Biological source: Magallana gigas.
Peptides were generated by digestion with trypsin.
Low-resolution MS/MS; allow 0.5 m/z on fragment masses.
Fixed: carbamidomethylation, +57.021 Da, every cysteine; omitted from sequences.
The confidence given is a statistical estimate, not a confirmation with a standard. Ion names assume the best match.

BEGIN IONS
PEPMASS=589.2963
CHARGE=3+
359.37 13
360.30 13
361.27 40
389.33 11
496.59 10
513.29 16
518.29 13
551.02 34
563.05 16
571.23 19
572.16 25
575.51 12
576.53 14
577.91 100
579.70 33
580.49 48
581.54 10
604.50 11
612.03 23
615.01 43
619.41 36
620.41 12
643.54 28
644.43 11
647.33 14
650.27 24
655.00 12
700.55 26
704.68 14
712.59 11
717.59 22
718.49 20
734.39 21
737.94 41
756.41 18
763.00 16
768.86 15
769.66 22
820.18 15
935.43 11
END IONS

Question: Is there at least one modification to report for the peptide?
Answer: None.

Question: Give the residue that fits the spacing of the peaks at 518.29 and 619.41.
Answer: The match is threonine (T): gap 101.12, residue mass 101.05.

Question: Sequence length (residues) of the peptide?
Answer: The peptide has 15 residues.

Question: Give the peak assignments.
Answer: 389.33 [y4] | 518.29 [y5] | 619.41 [y6] | 700.55 [y12++] | 768.86 [y13++] | 513.29 [y13+++] | 551.02 [y14+++] | 756.41 [b6] | 620.41 [y6 13C]

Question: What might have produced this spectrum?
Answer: DNHIYIYEVTEGGKK (confident)

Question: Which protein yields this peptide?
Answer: Echinoderm microtubule-associated protein-like 1 (CGI_10005339, K1PWP8), residues 566 to 580.

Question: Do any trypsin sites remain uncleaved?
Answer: 1 missed: after K14.

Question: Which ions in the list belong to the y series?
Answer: y4, y5, y6, y12, y13 and y14.